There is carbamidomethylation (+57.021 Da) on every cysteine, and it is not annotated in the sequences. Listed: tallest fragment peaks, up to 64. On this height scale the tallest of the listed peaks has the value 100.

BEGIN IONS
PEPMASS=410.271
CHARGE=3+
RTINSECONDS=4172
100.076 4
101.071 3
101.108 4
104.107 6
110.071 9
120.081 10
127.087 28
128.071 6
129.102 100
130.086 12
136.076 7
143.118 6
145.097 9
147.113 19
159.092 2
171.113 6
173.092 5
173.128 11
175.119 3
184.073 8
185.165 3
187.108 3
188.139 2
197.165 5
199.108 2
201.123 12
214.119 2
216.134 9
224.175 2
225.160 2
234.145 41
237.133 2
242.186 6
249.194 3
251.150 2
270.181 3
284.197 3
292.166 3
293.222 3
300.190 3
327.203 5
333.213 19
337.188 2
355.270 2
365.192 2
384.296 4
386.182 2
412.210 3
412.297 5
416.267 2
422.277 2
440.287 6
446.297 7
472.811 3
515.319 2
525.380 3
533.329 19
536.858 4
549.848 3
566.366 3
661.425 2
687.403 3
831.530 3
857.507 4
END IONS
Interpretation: [Carbamyl]-IKLGLKSLVSK (fair); or [Carbamyl]-IKLGIKSLVSK (speculative)
The sequence fits with Ile and with Leu.
Observed mass: 1227.791 Da
Matched peaks (best match):
a1 129.102
y2 234.145
y3 333.213
y1 147.113
y5 533.329
int. SL 201.123
y1-NH3 130.086
int. SL-CO 173.128
y2-H2O 216.134
y4 446.297
int. KL 242.186
int. LG-CO 143.118
b8-NH3++ 440.287
int. LG 171.113
y10++ 536.858
Imm-K 101.108
y8 831.530
int. LGL 284.197
int. VS 187.108
int. SLV 300.190
y9++ 472.811
y6 661.425
y8++ 416.267
y5-H2O 515.319

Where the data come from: This sample is of Homo sapiens origin. Protease: trypsin. Ion dissociation was performed by HCD.